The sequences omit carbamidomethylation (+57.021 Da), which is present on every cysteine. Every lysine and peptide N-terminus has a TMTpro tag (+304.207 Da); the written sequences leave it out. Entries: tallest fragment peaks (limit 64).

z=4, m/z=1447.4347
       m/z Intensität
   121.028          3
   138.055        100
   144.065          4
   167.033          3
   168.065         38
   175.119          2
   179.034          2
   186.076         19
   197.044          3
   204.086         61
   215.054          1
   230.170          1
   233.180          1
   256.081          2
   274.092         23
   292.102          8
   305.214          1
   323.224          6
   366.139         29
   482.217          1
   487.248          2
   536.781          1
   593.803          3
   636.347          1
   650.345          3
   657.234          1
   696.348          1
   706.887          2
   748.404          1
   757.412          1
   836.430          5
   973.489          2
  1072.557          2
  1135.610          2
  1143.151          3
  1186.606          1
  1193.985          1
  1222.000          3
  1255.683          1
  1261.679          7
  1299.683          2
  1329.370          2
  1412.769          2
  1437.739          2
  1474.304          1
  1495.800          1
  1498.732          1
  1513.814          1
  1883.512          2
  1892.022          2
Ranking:
1. ESVTDHVNLITPLEKPLQN(+2204.77)FTLCFR at M+2	0.90
PTMs: an N-glycan of composition HexNAc4Hex5NeuAc2 on N19 | Formula: C233[13C]14H397N43[15N]4O107S | Intensity explained: 90% | Bond coverage: 11 of 24 | Protein match: Serum amyloid P-component (APCS, P02743) | Order not fixed by the main ion series: E1-D5, P12-K15, P16-F20, T21-L22, C23-F24
What each peak is: 138.055: ox HexNAc fragment | 204.086: ox HexNAc | 168.065: ox HexNAc-2H2O | 366.139: ox HexHexNAc | 274.092: ox NeuAc-H2O | 186.076: ox HexNAc-H2O | 292.102: ox NeuAc | 1261.679: Y1³⁺ | 836.430: b5 | 144.065: ox HexNAc fragment | 593.803: b8²⁺ | 650.345: b9²⁺ | 1143.151: b15²⁺ | 1412.769: b10 | 1072.557: b7 | 1892.022: Y1²⁺ | 973.489: b6 | 1329.370: Y2³⁺ | 487.248: b6²⁺ | 175.119: y1 | 1299.683: b9 | 706.887: b10²⁺ | 757.412: b11²⁺ | 536.781: b7²⁺ | 657.234: ox HexHexNAcNeuAc | 1186.606: b8 | 482.217: y3 | 696.348: y5 | 748.404: b11-H2O²⁺ | 1513.814: b11 | 1495.800: b11-H2O | 1193.985: Y0³⁺ | 305.214: cleaved tag

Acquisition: Derived from Homo sapiens. Proteins were proteolysed with trypsin. Instrument: Orbitrap Exploris 480, HCD.